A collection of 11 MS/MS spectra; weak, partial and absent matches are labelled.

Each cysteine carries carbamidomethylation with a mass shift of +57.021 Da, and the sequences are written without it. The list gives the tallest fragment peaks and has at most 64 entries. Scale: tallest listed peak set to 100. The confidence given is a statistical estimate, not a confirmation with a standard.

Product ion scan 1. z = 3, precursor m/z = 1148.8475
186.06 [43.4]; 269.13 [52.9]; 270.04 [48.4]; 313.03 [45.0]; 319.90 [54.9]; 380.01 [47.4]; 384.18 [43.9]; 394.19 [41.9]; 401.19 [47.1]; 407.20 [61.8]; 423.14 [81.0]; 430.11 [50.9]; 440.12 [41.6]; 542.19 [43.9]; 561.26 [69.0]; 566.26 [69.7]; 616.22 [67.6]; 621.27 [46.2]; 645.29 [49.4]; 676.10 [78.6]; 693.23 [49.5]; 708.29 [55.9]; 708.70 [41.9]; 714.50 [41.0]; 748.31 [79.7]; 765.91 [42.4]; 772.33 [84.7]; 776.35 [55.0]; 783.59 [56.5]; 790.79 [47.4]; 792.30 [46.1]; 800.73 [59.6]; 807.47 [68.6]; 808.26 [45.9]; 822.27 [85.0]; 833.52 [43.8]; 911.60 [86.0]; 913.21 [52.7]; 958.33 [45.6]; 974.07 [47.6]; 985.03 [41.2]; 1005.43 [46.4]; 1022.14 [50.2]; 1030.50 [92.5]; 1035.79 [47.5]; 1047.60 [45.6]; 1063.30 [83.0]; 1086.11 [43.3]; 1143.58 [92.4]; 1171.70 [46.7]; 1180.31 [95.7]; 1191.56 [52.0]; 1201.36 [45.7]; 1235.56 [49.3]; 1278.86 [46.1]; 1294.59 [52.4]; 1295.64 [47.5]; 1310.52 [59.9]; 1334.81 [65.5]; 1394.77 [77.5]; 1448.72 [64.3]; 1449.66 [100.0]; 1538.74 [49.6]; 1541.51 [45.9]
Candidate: NATLPVTQPGDCFVVM[Oxidation]ATGAYNYSM[Oxidation]ASNYNR
Conf.: 60%
Alternative assignments: none of these (confidence 40%)
Annotated peaks: 186.06 [b2]; 566.26 [y4]; 800.73 [b15++]; 958.33 [y8]; 1235.56 [y10]; 1310.52 [y23++]

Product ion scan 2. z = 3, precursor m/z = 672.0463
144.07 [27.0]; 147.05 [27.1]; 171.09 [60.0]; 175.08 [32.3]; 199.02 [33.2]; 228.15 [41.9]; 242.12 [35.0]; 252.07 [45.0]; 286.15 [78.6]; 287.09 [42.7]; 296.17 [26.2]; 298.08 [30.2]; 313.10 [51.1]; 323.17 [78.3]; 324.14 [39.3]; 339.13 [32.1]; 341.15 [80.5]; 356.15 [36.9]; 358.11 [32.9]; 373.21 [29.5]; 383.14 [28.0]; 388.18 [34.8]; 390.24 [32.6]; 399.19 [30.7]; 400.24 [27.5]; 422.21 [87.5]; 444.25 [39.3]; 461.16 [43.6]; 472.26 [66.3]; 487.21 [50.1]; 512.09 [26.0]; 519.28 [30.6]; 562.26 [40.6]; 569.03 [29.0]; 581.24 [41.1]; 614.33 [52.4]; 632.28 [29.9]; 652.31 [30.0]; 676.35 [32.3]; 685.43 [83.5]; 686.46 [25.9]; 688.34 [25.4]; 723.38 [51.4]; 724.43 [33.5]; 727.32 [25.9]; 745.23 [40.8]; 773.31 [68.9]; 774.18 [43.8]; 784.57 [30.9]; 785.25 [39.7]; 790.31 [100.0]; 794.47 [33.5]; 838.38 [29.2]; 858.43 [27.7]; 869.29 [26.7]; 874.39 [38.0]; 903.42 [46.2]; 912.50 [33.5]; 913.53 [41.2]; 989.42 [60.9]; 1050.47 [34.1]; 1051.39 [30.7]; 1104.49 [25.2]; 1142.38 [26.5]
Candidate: QVQFELEDLGAVALLLQK
Conf.: 99%
Chemical formula: C92H152N22O28
Calculated mass: 2013.1146 Da
Intensity explained: 21%
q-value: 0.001
Organism: Trichodesmium erythraeum
Order taken from the database: Q1-V2, F4-E5, G10-A11, L16-Q17
Annotated peaks: 147.05 [y1]; 228.15 [b2]; 356.15 [b3]; 373.21 [b6++]; 388.18 [y3]; 614.33 [y5]; 632.28 [b5]; 685.43 [y6]; 686.46 [y6 isotope]; 727.32 [b6-H2O]; 784.57 [y7]; 874.39 [b7]; 912.50 [y9]; 989.42 [b8]

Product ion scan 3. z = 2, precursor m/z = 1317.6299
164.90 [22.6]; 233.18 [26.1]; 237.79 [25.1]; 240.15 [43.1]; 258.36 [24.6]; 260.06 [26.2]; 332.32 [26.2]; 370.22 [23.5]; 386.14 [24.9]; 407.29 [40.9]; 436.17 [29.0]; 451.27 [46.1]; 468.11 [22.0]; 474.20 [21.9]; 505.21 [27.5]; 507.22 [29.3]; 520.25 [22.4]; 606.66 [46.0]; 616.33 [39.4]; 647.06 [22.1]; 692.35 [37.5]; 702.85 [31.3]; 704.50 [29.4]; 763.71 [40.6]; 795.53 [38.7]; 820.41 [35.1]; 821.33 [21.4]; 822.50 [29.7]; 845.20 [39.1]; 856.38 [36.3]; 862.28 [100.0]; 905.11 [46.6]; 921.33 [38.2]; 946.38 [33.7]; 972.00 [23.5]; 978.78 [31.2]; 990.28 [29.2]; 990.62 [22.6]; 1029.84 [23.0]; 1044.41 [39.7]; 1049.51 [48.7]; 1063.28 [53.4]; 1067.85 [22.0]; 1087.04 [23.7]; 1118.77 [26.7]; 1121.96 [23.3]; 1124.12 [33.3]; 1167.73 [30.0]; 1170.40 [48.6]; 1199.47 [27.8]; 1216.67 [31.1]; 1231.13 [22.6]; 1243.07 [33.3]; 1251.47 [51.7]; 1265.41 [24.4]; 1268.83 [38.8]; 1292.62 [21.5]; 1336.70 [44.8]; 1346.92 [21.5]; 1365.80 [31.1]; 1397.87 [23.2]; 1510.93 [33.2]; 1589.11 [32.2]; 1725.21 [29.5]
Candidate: LGAQNVHWEDEGAYTGEISGLM[Oxidation]LK
Conf.: 90%
Chemical formula: C115H176N30O39S
Calculated mass: 2633.2432 Da
Intensity explained: 11%
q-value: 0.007
Organism: Trichodesmium erythraeum
Order taken from the database: L1-Q4, N5-G12, Y14-G20, L23-K24
Annotated peaks: 260.06 [y2]; 370.22 [b4]; 407.29 [y3]; 520.25 [y4]; 692.35 [a7]; 704.50 [b13++]; 1336.70 [b12]

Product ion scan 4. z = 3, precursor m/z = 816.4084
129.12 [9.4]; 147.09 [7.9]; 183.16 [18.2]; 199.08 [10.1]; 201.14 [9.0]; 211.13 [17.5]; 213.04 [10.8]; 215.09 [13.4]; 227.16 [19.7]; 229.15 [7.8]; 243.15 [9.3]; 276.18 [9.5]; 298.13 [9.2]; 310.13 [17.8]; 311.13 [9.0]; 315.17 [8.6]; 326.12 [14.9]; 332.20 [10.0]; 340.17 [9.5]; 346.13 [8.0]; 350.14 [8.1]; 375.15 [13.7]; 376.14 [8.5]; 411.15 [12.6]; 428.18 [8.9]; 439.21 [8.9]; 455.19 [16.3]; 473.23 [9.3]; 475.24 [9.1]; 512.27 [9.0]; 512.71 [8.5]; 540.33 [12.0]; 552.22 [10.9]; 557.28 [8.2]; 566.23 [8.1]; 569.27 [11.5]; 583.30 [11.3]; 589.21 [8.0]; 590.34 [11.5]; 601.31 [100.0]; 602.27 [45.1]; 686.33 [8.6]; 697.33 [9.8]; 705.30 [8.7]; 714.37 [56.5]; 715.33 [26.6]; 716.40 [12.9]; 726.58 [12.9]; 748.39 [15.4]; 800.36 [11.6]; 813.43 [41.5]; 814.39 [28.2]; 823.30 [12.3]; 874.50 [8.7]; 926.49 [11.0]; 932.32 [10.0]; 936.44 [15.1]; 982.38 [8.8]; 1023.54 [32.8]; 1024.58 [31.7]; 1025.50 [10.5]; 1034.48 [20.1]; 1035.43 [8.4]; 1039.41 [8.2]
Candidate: GGQGQEFLDFSSGNPLVLPEVEK
Conf.: 99%
Chemical formula: C109H167N27O37
Calculated mass: 2446.2016 Da
Intensity explained: 51%
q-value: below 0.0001
Organism: Trichodesmium erythraeum
Order taken from the database: G1-Q3, G4-Q5, F7-D9, F10-G13, P19-E20
Annotated peaks: 129.12 [y1-H2O]; 147.09 [y1]; 215.09 [a3]; 243.15 [b3]; 276.18 [y2]; 375.15 [y3]; 411.15 [b5-NH3]; 428.18 [b5]; 512.27 [y9++]; 557.28 [b6]; 569.27 [y10++]; 583.30 [y5-H2O]; 601.31 [y5]; 602.27 [y5 isotope]; 697.33 [y6-NH3]; 714.37 [y6]; 715.33 [y6 isotope]; 800.36 [b8-NH3]; 813.43 [y7]; 814.39 [y7 isotope]; 926.49 [y8]; 932.32 [b9]; 1023.54 [y9]

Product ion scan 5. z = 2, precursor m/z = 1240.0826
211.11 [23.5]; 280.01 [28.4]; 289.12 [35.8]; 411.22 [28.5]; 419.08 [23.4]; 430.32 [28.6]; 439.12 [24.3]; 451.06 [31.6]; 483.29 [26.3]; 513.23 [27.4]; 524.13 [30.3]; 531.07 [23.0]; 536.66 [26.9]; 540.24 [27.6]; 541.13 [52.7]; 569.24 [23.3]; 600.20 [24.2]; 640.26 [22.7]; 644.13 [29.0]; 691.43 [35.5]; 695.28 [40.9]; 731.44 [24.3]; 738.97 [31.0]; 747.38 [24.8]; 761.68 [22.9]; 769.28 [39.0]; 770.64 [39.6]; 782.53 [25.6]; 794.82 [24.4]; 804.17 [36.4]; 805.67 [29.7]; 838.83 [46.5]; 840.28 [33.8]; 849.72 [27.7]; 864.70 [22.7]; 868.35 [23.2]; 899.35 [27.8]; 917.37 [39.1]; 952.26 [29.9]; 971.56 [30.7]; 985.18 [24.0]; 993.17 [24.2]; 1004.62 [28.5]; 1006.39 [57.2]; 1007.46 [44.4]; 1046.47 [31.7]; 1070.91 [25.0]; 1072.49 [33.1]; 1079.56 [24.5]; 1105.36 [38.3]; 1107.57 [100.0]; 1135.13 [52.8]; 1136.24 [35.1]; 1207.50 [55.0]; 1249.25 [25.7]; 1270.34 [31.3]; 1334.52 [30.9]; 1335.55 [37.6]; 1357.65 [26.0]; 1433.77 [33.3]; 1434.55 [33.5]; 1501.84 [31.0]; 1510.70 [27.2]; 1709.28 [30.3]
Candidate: DGEGATCLIEVQVTGTSNEVSANK
Conf.: 90%
Chemical formula: C100H167N29O42S
Calculated mass: 2478.1544 Da
Intensity explained: 29%
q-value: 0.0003
Organism: Trichodesmium erythraeum
Order taken from the database: D1-A5, Q12-V13, G15-S17, N18-V20, S21-K24
Annotated peaks: 419.08 [y4]; 430.32 [b5]; 513.23 [b6-H2O]; 531.07 [b6]; 691.43 [b7]; 761.68 [y7]; 804.17 [b8]; 838.83 [y16++]; 899.35 [b9-H2O]; 917.37 [b9]; 1006.39 [y10]; 1007.46 [y10 isotope]; 1046.47 [b10]; 1107.57 [y11]; 1334.52 [y13]; 1433.77 [y14]

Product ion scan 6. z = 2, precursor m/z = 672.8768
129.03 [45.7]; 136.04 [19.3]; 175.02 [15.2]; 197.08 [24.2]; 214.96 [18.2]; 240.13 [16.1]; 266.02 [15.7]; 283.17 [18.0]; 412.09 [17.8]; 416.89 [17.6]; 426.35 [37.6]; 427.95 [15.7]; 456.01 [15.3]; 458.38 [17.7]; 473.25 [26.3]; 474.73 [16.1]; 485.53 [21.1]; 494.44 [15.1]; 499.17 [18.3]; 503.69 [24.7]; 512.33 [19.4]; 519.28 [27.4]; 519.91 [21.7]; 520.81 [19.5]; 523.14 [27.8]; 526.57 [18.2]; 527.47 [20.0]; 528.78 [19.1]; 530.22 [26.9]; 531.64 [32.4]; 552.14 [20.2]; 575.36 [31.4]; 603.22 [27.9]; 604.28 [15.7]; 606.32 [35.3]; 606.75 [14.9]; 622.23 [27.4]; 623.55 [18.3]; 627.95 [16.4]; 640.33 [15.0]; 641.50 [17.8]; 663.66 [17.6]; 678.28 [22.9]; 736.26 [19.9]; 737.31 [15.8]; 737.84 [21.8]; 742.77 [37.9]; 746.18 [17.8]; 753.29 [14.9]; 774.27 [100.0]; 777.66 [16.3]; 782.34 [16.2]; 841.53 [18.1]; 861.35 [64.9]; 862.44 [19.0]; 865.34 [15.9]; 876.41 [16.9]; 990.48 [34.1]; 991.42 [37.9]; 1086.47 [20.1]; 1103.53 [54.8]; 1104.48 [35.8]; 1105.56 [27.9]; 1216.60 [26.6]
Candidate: KIIEGNDLTVSR
Conf.: 99%
Chemical formula: C57H101N17O20
Calculated mass: 1343.7409 Da
Intensity explained: 21%
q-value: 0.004
Organism: Trichodesmium erythraeum
Order taken from the database: G5-D7, L8-S11
Annotated peaks: 175.02 [y1]; 575.36 [y5]; 753.29 [b7-NH3]; 861.35 [y8]; 862.44 [y8 isotope]; 865.34 [b8-H2O]; 990.48 [y9]; 1086.47 [y10-NH3]; 1103.53 [y10]; 1104.48 [y10 isotope]; 1216.60 [y11]

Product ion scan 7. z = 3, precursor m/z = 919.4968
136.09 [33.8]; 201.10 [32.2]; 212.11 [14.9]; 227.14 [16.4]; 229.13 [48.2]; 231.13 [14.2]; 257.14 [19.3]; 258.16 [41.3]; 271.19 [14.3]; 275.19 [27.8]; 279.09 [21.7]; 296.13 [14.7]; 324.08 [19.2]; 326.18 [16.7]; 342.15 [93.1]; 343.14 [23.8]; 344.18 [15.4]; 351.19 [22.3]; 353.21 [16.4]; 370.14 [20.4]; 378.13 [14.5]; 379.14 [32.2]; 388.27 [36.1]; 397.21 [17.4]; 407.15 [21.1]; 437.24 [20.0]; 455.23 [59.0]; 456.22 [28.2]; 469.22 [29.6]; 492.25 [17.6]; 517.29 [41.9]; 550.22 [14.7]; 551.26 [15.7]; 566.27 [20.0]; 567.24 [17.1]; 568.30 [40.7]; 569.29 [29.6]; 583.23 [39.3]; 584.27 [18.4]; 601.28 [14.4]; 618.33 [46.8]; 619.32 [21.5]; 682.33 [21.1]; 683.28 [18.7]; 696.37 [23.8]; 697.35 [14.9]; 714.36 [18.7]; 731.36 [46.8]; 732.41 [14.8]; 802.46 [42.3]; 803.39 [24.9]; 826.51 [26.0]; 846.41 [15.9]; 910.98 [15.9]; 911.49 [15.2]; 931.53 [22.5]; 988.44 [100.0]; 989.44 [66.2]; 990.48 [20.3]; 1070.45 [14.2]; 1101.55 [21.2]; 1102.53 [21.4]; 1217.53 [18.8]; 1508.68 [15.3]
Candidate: EVLIINPNSAVVYDQLGEALTEIQK
Conf.: 99%
Chemical formula: C123H202N30O41
Calculated mass: 2755.4644 Da
Intensity explained: 60%
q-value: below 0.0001
Organism: Trichodesmium erythraeum
Order taken from the database: E1-V2, P7-Q15, Q24-K25
Annotated peaks: 136.09 [immonium Y]; 201.10 [a2]; 229.13 [b2]; 257.14 [y2-H2O]; 258.16 [y2-NH3]; 275.19 [y2]; 324.08 [b3-H2O]; 342.15 [b3]; 370.14 [y3-H2O]; 388.27 [y3]; 437.24 [b4-H2O]; 455.23 [b4]; 517.29 [y4]; 551.26 [y10++]; 568.30 [b5]; 601.28 [y5-NH3]; 618.33 [y5]; 619.32 [y5 isotope]; 682.33 [b6]; 714.36 [y6-NH3]; 731.36 [y6]; 732.41 [y6 isotope]; 802.46 [y7]; 803.39 [y7 isotope]; 931.53 [y8]; 988.44 [y9]; 989.44 [y9 isotope]; 1070.45 [b20++]; 1101.55 [y10]

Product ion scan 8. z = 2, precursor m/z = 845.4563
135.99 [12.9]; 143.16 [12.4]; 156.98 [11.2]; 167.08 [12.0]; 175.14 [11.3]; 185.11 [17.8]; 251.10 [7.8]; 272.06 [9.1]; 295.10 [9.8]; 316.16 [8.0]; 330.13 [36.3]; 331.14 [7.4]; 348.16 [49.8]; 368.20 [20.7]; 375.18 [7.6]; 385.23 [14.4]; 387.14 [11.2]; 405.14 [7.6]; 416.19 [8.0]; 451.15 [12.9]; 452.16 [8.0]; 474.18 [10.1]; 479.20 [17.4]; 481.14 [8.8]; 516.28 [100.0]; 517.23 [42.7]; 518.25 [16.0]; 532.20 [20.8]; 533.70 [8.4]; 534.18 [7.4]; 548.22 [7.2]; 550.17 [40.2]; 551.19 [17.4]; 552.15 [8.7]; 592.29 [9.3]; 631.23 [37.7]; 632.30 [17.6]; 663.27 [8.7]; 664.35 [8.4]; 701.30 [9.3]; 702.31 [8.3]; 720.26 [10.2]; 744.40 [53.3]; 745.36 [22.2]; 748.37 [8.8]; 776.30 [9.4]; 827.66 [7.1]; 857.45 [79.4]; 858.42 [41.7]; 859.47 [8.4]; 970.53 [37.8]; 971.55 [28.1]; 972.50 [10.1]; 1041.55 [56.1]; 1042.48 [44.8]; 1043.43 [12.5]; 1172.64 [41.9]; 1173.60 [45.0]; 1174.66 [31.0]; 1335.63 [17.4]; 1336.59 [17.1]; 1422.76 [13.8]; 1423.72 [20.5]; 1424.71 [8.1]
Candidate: GIPSYMAILLDMPLR
Conf.: 99%
Chemical formula: C77H128N18O20S2
Calculated mass: 1688.8994 Da
Intensity explained: 57%
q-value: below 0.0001
Organism: Trichodesmium erythraeum
Order taken from the database: G1-P3, L10-D11, P13-L14
Annotated peaks: 135.99 [immonium Y]; 143.16 [a2]; 156.98 [y1-H2O]; 175.14 [y1]; 251.10 [b3-NH3]; 368.20 [y3-NH3]; 385.23 [y3]; 516.28 [y4]; 517.23 [y4 isotope]; 518.25 [b5]; 631.23 [y5 or b6-H2O]; 720.26 [b7]; 744.40 [y6]; 745.36 [y6 isotope]; 857.45 [y7]; 858.42 [y7 isotope]; 970.53 [y8]; 971.55 [y8 isotope]; 1041.55 [y9]; 1042.48 [y9 isotope]; 1172.64 [y10]; 1335.63 [y11]; 1336.59 [y11 isotope]; 1422.76 [y12]

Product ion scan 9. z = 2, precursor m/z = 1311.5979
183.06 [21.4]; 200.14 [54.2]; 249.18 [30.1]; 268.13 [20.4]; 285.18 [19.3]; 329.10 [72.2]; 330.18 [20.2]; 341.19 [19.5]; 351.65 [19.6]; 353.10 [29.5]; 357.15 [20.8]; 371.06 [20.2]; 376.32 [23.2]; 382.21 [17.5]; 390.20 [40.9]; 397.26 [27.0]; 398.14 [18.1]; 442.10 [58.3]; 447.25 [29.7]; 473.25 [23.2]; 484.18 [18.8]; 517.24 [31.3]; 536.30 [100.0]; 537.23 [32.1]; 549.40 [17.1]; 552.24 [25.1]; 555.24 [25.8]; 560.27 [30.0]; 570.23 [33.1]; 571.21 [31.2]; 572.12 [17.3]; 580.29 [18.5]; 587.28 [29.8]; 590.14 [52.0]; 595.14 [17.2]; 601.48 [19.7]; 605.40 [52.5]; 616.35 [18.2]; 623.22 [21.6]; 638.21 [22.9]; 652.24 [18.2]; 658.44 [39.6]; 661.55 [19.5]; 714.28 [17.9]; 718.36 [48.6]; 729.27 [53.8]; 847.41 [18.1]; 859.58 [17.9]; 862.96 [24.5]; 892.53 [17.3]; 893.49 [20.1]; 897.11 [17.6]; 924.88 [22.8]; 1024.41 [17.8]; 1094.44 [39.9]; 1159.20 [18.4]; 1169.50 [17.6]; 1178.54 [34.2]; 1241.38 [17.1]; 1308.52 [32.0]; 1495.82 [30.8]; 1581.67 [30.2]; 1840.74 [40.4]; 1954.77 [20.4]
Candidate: AQEIYIVCSGEMM[Oxidation]AMYAANNIAR
Conf.: 80%
Alternative assignments: AQEIYIVCSGEM[Oxidation]MAMYAANNIAR (confidence 15%)
The peaks do not settle the modification site.
Organism: Trichodesmium erythraeum
Annotated peaks (first sequence): 183.06 [b2-NH3]; 200.14 [b2]; 329.10 [b3]; 341.19 [y3-H2O]; 442.10 [b4]; 473.25 [y4]; 570.23 [y5-NH3]; 587.28 [y5 or b5-H2O]; 605.40 [b5]; 658.44 [y6]; 718.36 [b6]; 729.27 [y7]; 892.53 [y8]; 1094.44 [y10]; 1241.38 [y11]; 1581.67 [b14-H2O]

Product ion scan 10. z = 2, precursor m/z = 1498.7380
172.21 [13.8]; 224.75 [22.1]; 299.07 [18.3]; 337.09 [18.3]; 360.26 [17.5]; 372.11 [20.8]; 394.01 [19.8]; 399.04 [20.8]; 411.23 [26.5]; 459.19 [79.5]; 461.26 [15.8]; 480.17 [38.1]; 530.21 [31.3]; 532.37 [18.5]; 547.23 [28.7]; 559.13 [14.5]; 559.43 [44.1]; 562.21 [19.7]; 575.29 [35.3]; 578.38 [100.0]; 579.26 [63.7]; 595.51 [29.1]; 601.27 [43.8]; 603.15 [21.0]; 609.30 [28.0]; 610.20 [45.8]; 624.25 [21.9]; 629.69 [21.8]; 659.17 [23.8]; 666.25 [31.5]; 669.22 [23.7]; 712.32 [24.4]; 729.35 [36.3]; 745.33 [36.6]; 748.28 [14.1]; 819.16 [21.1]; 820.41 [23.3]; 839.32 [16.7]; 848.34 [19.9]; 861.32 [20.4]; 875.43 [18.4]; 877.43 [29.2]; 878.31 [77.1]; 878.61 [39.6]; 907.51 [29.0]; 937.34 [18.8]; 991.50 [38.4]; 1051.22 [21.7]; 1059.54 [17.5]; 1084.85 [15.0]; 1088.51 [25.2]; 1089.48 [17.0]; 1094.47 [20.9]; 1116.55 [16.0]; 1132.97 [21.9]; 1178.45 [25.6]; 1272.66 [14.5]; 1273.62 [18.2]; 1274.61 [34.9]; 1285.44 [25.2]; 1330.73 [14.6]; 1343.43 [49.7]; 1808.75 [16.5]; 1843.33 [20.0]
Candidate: LGQGEDFQIAEDYEQAIVIGVFDGLGGR
Conf.: 90%
Chemical formula: C133H202N34O45
Calculated mass: 2995.4563 Da
Intensity explained: 16%
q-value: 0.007
Organism: Trichodesmium erythraeum
Order taken from the database: L1-Q3, G4-Q8, I9-A10, D12-Q15, A16-I19, V21-D23, G24-R28
Annotated peaks: 299.07 [b3]; 459.19 [y5]; 729.35 [b7-H2O]; 820.41 [y8]; 875.43 [b8]; 877.43 [y9]; 1059.54 [b10]; 1273.62 [y13]; 1285.44 [b12-H2O]; 1808.75 [y17]

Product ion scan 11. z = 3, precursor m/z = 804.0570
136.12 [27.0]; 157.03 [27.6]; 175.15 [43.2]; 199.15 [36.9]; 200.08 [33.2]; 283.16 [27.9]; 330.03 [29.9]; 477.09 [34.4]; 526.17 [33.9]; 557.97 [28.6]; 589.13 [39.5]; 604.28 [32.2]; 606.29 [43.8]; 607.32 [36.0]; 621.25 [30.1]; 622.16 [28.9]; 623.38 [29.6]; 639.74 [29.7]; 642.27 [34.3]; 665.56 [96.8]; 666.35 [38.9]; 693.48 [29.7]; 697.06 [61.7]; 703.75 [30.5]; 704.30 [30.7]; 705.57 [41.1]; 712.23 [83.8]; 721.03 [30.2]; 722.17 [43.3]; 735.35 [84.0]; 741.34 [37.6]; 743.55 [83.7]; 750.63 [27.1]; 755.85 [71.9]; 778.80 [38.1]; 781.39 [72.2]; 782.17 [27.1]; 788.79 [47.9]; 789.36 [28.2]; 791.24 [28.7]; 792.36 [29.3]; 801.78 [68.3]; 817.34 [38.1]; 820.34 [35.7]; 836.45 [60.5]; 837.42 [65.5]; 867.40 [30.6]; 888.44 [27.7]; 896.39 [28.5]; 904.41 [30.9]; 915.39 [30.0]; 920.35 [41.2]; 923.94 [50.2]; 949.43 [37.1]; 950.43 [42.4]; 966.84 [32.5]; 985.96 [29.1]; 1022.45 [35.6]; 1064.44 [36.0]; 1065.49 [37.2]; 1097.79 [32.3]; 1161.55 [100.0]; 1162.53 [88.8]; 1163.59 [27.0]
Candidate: LQANNTYDLSEPDLTNTLMTR
Conf.: 90%
Chemical formula: C101H164N28O38S
Calculated mass: 2409.1482 Da
Intensity explained: 23%
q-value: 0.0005
Organism: Trichodesmium erythraeum
Order taken from the database: L1-T6, Y7-D8, L9-E11, T17-T20
Annotated peaks: 136.12 [immonium Y]; 157.03 [y1-H2O or b3++]; 175.15 [y1]; 621.25 [y5]; 642.27 [b6]; 735.35 [y6]; 836.45 [y7]; 920.35 [b8]; 949.43 [y8]; 1064.44 [y9]; 1161.55 [y10]; 1162.53 [y10 isotope]

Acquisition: Organism(s): Trichodesmium erythraeum IMS101. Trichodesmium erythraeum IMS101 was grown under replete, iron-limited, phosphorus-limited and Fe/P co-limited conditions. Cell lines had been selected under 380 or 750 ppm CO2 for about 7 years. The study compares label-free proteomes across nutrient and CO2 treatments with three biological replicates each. Sample conditions: strain: IMS101. The protease used was trypsin. Acquired on Orbitrap Fusion. The fragment scans are low resolution (about ±0.5 m/z).